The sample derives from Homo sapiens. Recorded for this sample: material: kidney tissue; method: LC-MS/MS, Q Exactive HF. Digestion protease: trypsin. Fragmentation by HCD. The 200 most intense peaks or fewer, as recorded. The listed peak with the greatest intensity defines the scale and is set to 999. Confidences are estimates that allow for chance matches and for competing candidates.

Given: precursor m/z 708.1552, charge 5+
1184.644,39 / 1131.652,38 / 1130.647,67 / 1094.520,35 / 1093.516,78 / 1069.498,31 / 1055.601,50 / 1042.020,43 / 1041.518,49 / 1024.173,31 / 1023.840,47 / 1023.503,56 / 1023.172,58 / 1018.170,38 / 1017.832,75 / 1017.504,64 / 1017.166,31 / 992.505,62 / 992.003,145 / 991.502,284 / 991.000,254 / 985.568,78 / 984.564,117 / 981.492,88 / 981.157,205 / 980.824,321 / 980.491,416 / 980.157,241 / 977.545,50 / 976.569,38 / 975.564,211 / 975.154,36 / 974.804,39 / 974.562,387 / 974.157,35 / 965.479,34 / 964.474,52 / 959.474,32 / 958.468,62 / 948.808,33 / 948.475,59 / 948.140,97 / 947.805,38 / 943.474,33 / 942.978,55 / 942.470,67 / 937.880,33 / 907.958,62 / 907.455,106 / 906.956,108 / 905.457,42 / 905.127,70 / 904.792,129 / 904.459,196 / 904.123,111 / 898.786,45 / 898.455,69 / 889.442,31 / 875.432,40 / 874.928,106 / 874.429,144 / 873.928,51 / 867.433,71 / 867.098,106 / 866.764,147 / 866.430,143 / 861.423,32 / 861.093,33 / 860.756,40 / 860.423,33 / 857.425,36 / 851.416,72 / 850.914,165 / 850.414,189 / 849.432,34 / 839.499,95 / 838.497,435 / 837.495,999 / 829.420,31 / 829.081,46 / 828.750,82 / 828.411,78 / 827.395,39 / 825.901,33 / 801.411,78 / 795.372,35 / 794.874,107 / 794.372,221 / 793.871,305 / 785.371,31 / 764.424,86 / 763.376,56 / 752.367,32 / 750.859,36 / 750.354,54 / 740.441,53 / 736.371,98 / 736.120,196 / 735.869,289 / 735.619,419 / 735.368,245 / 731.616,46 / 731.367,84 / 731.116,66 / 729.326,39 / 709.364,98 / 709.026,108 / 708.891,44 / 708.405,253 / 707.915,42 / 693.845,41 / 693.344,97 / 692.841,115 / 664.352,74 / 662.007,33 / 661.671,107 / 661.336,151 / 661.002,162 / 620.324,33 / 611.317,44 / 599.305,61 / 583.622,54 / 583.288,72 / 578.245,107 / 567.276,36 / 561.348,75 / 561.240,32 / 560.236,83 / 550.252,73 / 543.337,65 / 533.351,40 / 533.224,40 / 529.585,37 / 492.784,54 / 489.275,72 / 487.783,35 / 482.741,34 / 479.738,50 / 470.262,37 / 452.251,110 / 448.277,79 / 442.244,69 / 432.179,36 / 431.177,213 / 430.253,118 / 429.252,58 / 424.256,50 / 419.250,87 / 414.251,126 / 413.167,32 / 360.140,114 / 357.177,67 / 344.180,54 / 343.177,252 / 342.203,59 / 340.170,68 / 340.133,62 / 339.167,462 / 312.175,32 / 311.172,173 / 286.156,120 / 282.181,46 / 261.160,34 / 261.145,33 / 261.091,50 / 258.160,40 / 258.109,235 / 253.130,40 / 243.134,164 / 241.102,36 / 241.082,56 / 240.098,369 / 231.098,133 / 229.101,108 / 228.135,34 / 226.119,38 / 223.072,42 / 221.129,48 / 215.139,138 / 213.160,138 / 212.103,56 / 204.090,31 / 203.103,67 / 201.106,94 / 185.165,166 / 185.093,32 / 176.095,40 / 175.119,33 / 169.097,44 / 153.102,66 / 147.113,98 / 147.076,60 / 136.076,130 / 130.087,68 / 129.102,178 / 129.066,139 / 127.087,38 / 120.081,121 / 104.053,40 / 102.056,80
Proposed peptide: EQVLEPMLNGTDKTPALISDYKEYHTDTTVK [firm, 99%]
Mods: none
Intensity explained: 45%
Protein: DNA topoisomerase 2-beta (TOP2B, Q02880)
Residues: 958-988
Organism: Homo sapiens
Neutral mass: 3535.740 Da
Order not fixed by the main ion series: E1-Q2, G10-K13, Y21-K22, T26-D27, T28-V30
Peak labels: [(147.113, "y1"), (448.277, "y4"), (664.352, "y6"), (801.411, "y7"), (964.474, "y8"), (482.741, "y8 2+"), (1093.516, "y9"), (692.841, "y11 2+"), (750.354, "y12 2+"), (793.871, "y13 2+"), (529.585, "y13 3+"), (850.414, "y14 2+"), (567.276, "y14 3+"), (906.956, "y15 2+"), (942.470, "y16 2+"), (991.000, "y17 2+"), (661.002, "y17 3+"), (1041.518, "y18 2+"), (828.411, "y22 3+"), (866.430, "y23 3+"), (904.123, "y24 3+"), (947.805, "y25 3+"), (980.157, "y26 3+"), (1023.172, "y27 3+"), (258.109, "b2"), (357.177, "b3"), (470.262, "b4"), (599.305, "b5"), (827.395, "b7"), (958.468, "b25 3+"), (129.102, "y1-H2O"), (130.087, "y1-NH3"), (240.098, "b2-H2O"), (241.082, "b2-NH3"), (339.167, "b3-H2O"), (452.251, "b4-H2O"), (102.056, "a1"), (282.181, "internal PAL"), (342.203, "internal VLE"), (104.053, "immonium M"), (136.076, "immonium Y"), (241.102, "b2-H2O M+1"), (340.170, "b3-H2O M+1"), (661.336, "y17 3+ M+1"), (661.671, "y17 3+ M+2"), (662.007, "y17 3+ M+3"), (693.344, "y11 2+ M+1"), (693.845, "y11 2+ M+2"), (750.859, "y12 2+ M+1"), (794.372, "y13 2+ M+1"), (794.874, "y13 2+ M+2"), (795.372, "y13 2+ M+3"), (828.750, "y22 3+ M+1"), (829.081, "y22 3+ M+2"), (829.420, "y22 3+ M+3"), (850.914, "y14 2+ M+1"), (851.416, "y14 2+ M+2"), (866.764, "y23 3+ M+1"), (867.098, "y23 3+ M+2"), (867.433, "y23 3+ M+3"), (904.459, "y24 3+ M+1"), (904.792, "y24 3+ M+2"), (905.127, "y24 3+ M+3"), (907.455, "y15 2+ M+1"), (907.958, "y15 2+ M+2"), (942.978, "y16 2+ M+1"), (943.474, "y16 2+ M+2"), (948.140, "y25 3+ M+1"), (948.475, "y25 3+ M+2"), (948.808, "y25 3+ M+3"), (965.479, "y8 M+1"), (980.491, "y26 3+ M+1"), (980.824, "y26 3+ M+2"), (981.157, "y26 3+ M+3"), (991.502, "y17 2+ M+1"), (992.003, "y17 2+ M+2"), (992.505, "y17 2+ M+3"), (1023.503, "y27 3+ M+1"), (1023.840, "y27 3+ M+2"), (1024.173, "y27 3+ M+3"), (1042.020, "y18 2+ M+1"), (1094.520, "y9 M+1")]
Looks chimeric with: TEEAFPGGPLGALR (2+), giving y1 175.119, b2 231.098, b3 360.140, b4 431.177, b5 578.245, y8 740.441, y9 837.495, y10 984.564, y11 1055.601, y12 1184.644